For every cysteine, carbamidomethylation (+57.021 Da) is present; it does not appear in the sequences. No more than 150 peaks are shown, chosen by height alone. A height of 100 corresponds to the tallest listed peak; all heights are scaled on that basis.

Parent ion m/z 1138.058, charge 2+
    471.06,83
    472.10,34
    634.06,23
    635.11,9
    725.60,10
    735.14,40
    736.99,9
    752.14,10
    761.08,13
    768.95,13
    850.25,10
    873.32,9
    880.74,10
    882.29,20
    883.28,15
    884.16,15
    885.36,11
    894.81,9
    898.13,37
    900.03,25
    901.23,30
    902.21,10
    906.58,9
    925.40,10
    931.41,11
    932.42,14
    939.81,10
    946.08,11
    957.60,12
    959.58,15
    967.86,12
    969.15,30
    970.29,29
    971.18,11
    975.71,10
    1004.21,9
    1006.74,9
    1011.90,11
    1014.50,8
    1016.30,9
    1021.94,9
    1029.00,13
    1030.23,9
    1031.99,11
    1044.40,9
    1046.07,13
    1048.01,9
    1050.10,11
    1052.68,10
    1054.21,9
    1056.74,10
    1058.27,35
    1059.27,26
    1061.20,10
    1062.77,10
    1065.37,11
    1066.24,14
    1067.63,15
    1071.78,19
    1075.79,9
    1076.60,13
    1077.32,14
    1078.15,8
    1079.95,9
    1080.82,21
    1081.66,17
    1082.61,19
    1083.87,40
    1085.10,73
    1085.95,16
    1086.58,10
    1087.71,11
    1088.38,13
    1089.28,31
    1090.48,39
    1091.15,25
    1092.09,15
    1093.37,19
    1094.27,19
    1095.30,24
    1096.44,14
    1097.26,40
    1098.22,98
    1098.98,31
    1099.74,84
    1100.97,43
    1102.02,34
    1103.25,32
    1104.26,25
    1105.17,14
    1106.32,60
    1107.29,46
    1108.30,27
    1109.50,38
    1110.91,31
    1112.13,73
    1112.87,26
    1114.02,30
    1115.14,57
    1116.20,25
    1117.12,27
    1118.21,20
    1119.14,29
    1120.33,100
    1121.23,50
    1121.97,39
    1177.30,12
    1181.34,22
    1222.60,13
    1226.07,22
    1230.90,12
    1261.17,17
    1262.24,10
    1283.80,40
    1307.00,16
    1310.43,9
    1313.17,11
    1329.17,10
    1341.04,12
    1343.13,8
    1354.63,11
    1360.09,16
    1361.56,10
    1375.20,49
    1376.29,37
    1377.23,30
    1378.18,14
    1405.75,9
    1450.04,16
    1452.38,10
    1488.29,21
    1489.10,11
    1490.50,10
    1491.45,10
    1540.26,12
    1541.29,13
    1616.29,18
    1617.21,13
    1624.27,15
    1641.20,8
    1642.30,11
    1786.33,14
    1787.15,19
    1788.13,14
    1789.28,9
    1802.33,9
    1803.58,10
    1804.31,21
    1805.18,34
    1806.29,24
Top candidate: LSCLGQQINYEAYTYPVQK
Probability: 0.99
Runners-up: n/a
Theoretical neutral mass: 2274.0991 Da
Explained intensity: 18%
Cleavages seen: 9 of 18
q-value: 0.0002
Measured neutral mass: 2274.101 Da
Stretches of unproven order: L1-Q7, P16-K19
Labelled peaks: y9 = 1098.22 | y4 = 471.06 | y11 = 1375.20 | y6 = 735.14 | y11 isotope = 1376.29 | y7 = 898.13 | y4 isotope = 472.10 | y8 = 969.15 | b8 = 900.03 | y5 = 634.06 | y12 = 1488.29 | b8-18 = 882.29 | y10 = 1261.17 | b10 = 1177.30 | y12 isotope = 1489.10 | y10 isotope = 1262.24 | y5 isotope = 635.11

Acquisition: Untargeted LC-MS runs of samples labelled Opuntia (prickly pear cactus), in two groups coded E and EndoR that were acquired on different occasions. Proteins were subjected to digestion with trypsin. Fragmentation by CID. Low-resolution MS/MS; allow 0.5 m/z on fragment masses.